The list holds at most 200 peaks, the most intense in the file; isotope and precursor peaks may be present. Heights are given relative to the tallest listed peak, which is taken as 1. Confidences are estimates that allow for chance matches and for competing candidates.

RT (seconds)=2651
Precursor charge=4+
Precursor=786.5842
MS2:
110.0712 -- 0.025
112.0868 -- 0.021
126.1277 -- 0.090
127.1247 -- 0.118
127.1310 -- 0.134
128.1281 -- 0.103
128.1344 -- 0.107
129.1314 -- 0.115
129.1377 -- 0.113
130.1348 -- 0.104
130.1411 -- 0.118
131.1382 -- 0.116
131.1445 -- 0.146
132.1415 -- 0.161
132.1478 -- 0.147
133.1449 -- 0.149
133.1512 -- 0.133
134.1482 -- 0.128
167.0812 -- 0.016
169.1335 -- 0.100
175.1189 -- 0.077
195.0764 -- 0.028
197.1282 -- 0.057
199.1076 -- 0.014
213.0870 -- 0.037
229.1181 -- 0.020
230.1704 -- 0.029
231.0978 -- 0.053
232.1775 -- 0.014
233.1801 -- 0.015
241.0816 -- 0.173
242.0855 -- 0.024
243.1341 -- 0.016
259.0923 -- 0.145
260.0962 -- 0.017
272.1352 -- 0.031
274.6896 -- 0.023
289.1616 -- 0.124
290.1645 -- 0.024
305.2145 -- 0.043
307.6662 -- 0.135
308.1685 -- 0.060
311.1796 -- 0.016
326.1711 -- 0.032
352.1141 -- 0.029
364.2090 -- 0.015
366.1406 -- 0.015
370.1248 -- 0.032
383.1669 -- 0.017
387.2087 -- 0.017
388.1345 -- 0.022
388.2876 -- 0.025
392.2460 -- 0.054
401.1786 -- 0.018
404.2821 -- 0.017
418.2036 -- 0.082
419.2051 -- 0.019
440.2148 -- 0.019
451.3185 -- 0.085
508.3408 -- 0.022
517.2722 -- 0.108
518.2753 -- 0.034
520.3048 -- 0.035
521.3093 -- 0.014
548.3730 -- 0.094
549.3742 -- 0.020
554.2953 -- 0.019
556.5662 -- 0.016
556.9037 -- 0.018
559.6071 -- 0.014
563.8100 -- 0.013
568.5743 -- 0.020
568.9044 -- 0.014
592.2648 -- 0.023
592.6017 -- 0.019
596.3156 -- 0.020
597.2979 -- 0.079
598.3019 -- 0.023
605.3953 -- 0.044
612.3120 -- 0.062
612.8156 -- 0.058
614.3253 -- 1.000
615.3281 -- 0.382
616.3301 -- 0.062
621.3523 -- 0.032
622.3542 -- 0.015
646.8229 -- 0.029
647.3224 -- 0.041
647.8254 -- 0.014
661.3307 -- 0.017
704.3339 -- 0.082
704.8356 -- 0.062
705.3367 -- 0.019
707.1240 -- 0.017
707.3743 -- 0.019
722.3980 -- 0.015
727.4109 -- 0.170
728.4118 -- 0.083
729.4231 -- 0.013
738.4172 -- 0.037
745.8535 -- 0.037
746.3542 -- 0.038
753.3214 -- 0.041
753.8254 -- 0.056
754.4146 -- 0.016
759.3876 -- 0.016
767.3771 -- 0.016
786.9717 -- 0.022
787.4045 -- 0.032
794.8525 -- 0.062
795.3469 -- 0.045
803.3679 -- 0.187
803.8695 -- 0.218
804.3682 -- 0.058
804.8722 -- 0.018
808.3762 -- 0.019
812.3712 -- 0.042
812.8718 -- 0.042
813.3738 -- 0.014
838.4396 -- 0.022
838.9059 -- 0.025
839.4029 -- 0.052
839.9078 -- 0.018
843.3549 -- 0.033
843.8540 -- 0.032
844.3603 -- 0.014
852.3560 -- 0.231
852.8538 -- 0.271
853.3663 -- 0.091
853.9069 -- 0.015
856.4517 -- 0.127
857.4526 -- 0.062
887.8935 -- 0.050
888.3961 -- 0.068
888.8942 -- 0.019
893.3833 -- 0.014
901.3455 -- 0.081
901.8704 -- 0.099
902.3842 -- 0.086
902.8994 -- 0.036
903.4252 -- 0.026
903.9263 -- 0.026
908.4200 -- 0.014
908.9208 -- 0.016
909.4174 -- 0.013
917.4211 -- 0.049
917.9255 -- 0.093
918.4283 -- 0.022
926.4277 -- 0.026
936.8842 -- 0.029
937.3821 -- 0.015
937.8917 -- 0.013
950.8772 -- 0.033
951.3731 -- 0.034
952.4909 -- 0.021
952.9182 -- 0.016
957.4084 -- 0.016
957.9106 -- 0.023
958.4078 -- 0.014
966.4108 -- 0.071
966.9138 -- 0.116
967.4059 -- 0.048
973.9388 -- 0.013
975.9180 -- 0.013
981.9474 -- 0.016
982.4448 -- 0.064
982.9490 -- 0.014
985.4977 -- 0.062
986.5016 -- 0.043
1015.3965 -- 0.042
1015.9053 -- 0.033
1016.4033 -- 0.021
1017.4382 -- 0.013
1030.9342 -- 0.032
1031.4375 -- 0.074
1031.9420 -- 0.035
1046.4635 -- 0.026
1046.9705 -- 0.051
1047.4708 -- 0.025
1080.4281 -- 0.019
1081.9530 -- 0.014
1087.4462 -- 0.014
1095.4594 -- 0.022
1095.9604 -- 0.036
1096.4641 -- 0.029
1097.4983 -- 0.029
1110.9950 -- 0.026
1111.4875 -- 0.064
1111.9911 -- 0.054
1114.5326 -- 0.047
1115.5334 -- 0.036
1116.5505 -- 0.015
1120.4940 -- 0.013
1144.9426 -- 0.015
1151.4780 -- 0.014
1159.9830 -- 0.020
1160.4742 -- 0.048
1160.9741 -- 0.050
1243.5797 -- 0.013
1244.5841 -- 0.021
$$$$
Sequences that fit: {"[TMTpro]-SQTTTERDS[Phospho]DT[Phospho]DVEEEELPVENR": "very likely, 95%"}
Modified residues: a TMTpro tag on the N-terminus, phosphorylation on S9 and phosphorylation on T11
Formula: C114[13C]7H198N32[15N]2O59P2
Calculated mass: 3142.3189 Da
Mass error: -3.6 ppm
Matched intensity: 69%
Protein match: Mediator of DNA damage checkpoint protein 1 (MDC1, Q14676)
Taxon: Homo sapiens
Order not fixed by the main ion series: T5-E6, R7-D8, S9-D10, T11-D12
Ion assignments:
mz,ion
175.1189,y1
289.1616,y2
418.2036,y3
517.2722,y4
614.3253,y5
307.6662,y5(2+)
727.4109,y6
364.2090,y6(2+)
856.4517,y7
985.4977,y8
1114.5326,y9
1243.5797,y10
392.2460,b1
520.3048,b2
621.3523,b3
722.3980,b4
952.4909,b6
612.3120,b8(2+)
753.3214,b10(2+)
901.3455,b12(2+)
950.8772,b13(2+)
1015.3965,b14(2+)
272.1352,y2-NH3
401.1786,y3-NH3
596.3156,y5-H2O
597.2979,y5-NH3
838.4396,y7-H2O
646.8229,b9-H3PO4(2+)
704.3339,b10-H3PO4(2+)
852.3560,b12-H3PO4(2+)
966.4108,b14-H3PO4(2+)
1030.9342,b15-H3PO4(2+)
1095.4594,b16-H3PO4(2+)
1159.9830,b17-H3PO4(2+)
169.1335,internal-PV-CO
197.1282,internal-PV
213.0870,internal-TE-H2O
229.1181,internal-VE
231.0978,internal-TE
241.0816,internal-EE-H2O
243.1341,internal-EL
259.0923,internal-EE
326.1711,internal-PVE
370.1248,internal-EEE-H2O
388.1345,internal-EEE
440.2148,internal-PVEN
112.0868,imm. R-NH3
305.2145,cleaved tag
126.1277,tag reporter
127.1247,tag reporter
127.1310,tag reporter
128.1281,tag reporter
128.1344,tag reporter
129.1314,tag reporter
129.1377,tag reporter
130.1348,tag reporter
130.1411,tag reporter
131.1382,tag reporter
131.1445,tag reporter
132.1415,tag reporter
132.1478,tag reporter
133.1449,tag reporter
133.1512,tag reporter
134.1482,tag reporter
242.0855,internal-EE-H2O+i
260.0962,internal-EE+i
290.1645,y2+i
308.1685,y5(2+)+i
419.2051,y3+i
518.2753,y4+i
521.3093,b2+i
598.3019,y5-NH3+i
612.8156,b8(2+)+i
615.3281,y5+i
616.3301,y5+2i
622.3542,b3+i
647.3224,b9-H3PO4(2+)+i
647.8254,b9-H3PO4(2+)+2i
704.8356,b10-H3PO4(2+)+i
705.3367,b10-H3PO4(2+)+2i
728.4118,y6+i
753.8254,b10(2+)+i
852.8538,b12-H3PO4(2+)+i
857.4526,y7+i
951.3731,b13(2+)+i
966.9138,b14-H3PO4(2+)+i
986.5016,y8+i
1015.9053,b14(2+)+i
1016.4033,b14(2+)+2i
1031.4375,b15-H3PO4(2+)+i
1031.9420,b15-H3PO4(2+)+2i
1095.9604,b16-H3PO4(2+)+i
1096.4641,b16-H3PO4(2+)+2i
1115.5334,y9+i

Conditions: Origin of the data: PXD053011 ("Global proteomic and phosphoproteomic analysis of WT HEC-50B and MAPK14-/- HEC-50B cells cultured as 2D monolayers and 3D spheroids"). The sample under study is from Homo sapiens. Conditions of this sample: strain: HEC-50B; material: cells; time: 12 days culture; extract: phosphopeptides (Fe-NTA enrichment); mixed conditions: wild type and MAPK14 knockout, 2D monolayer and 3D spheroid; fraction: 1. The digesting enzyme was trypsin. MS/MS on Orbitrap Exploris 480, fragmentation by HCD.